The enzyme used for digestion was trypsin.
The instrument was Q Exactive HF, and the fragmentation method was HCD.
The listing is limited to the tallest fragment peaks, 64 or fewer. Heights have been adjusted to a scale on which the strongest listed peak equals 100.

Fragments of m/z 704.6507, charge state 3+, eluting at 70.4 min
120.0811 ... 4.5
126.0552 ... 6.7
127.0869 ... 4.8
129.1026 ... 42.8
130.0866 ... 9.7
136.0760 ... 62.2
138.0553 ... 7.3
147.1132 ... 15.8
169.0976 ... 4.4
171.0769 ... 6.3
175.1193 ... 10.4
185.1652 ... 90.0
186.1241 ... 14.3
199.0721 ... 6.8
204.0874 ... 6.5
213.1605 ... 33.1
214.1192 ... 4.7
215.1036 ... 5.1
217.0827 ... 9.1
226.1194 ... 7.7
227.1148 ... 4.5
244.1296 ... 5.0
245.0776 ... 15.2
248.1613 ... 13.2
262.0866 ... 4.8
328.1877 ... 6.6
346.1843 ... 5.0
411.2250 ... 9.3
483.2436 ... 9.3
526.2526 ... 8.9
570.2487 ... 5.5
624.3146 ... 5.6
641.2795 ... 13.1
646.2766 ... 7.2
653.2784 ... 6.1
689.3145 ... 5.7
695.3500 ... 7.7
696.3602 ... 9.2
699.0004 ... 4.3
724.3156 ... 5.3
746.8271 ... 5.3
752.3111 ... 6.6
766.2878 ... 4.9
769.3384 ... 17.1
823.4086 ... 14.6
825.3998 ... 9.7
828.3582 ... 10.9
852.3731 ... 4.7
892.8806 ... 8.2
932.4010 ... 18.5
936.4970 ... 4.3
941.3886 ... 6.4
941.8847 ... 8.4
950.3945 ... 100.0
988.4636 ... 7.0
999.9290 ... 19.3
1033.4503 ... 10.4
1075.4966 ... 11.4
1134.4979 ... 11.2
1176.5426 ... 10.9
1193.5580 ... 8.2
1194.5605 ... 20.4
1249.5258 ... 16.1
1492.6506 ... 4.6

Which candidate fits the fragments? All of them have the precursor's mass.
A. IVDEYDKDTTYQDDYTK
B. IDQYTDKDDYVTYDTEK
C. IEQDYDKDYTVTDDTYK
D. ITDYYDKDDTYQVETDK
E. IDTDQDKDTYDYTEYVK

A
Matched fragment ions of the b and y series: 19 for A, 2 for B, 5 for C, 2 for D and 2 for E.

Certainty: 0.99
Explained peaks:
147.1132 y1
248.1613 y2
411.2250 y3
526.2526 y4
641.2795 y5
769.3384 y6
932.4010 y7
1033.4503 y8
1134.4979 y9
1249.5258 y10
689.3145 y11²⁺
1492.6506 y12
746.8271 y12²⁺
828.3582 y13²⁺
892.8806 y14²⁺
950.3945 y15²⁺
999.9290 y16²⁺
213.1605 b2
328.1877 b3
129.1026 y1-H2O
130.0866 y1-NH3
752.3111 y6-NH3
941.3886 y15-H2O²⁺
941.8847 y15-NH3²⁺
185.1652 a2
199.0721 int DT-H2O
215.1036 int VD
217.0827 int DT
244.1296 int DK
245.0776 int DE
136.0760 Y immonium